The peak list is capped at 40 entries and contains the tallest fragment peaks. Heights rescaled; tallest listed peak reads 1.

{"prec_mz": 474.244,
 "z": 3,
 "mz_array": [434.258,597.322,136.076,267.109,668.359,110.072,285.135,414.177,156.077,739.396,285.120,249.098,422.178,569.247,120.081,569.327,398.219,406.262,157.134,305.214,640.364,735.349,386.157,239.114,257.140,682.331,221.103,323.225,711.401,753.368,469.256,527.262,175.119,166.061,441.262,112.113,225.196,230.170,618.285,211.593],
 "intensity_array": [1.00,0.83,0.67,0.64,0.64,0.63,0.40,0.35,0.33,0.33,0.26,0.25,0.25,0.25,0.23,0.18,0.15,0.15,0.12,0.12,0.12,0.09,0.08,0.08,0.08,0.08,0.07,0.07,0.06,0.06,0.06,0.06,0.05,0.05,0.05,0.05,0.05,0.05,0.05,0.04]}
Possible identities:
* [+304.2071]-EYAAIFHEH (0.99)
Monoisotopic mass: 1419.7108 Da; Explained intensity: 88%; Bond coverage: 8 of 8; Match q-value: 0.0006
Peak identities: 434.26 -> b1 | 597.32 -> b2 | 136.08 -> imm Y | 267.11 -> y2-H2O | 668.36 -> b3 | 110.07 -> imm H | 285.14 -> FH internal | 414.18 -> FHE internal | 156.08 -> y1 | 739.40 -> b4 | 285.12 -> y2 | 422.18 -> y3 | 569.25 -> y4 | 120.08 -> imm F | 569.33 -> a2 | 398.22 -> IFH internal | 406.26 -> a1 | 305.21 -> tag ion | 640.36 -> a3 | 257.14 -> FH-CO internal | 682.33 -> y5 | 711.40 -> a4 | 753.37 -> y6 | 469.26 -> AIFH internal | 527.26 -> IFHE internal | 211.59 -> y3^2

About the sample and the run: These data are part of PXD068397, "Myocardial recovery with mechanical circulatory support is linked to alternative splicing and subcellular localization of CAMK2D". Material from Homo sapiens was analysed. The protein sample was treated with trypsin for digestion. Source instrument: Q Exactive HF-X. Fragment m/z values are singly charged equivalents where a charge could be assigned, and as recorded otherwise.